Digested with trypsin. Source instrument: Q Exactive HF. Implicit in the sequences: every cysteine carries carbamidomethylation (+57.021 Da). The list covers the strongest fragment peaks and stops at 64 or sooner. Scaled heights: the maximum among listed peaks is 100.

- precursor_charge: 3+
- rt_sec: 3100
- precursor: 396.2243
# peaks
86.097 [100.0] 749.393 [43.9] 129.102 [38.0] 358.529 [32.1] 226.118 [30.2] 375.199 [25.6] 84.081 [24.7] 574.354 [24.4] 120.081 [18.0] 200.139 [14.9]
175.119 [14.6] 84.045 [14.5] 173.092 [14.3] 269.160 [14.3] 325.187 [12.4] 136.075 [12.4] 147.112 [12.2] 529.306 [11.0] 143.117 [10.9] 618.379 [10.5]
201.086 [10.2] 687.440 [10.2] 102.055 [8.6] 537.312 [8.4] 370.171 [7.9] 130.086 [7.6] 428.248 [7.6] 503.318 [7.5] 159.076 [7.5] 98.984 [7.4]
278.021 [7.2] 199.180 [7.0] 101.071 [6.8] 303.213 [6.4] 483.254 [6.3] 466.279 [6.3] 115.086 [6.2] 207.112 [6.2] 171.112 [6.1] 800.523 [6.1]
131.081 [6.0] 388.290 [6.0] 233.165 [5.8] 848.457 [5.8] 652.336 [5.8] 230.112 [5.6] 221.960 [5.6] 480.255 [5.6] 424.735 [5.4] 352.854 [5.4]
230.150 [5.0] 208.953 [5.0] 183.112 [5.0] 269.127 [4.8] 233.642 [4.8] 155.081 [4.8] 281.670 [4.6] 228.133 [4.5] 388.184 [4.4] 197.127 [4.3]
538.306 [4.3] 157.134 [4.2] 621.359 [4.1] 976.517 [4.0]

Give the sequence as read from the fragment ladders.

Taking the precursor at m/z 396.2243 with its charge of 3+, we get a neutral mass of 1185.651 Da.

We read the y series from the C-terminus, starting from water plus a proton (19.018):
y1 175.119: +156.101 = R
y2 303.213: +128.094 = K
y3 466.279: +163.066 = Y
y4 537.312: +71.033 = A
y5 652.336: +115.024 = D
y6 749.393: +97.057 = P
y7 848.457: +99.064 = V
y8 976.517: +128.060 = Q
Delta mass, final y ion to intact peptide (MH+): 210.14 = a gap (could be L/I + P, in either order)

Result: [210.14 Da]QVPDAYKR, incomplete where a mass is shown.

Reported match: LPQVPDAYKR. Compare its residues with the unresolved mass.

210.14: LP, 210.137 by calculation
Whole peptide: calculated 1185.651 Da, measured 1185.651.

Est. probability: 99%
Annotation: {"84.045": "immonium Q-NH3", "84.081": "immonium K-NH3", "86.097": "immonium L/I", "101.071": "immonium Q", "136.075": "immonium Y", "175.119": "y1", "233.642": "y3++", "269.160": "y4++", "303.213": "y2", "325.187": "int. PQV", "358.529": "y9+++", "375.199": "y6++", "424.735": "y7++", "466.279": "y3", "480.255": "y8-NH3++", "537.312": "y4", "652.336": "y5", "749.393": "y6", "848.457": "y7", "976.517": "y8"}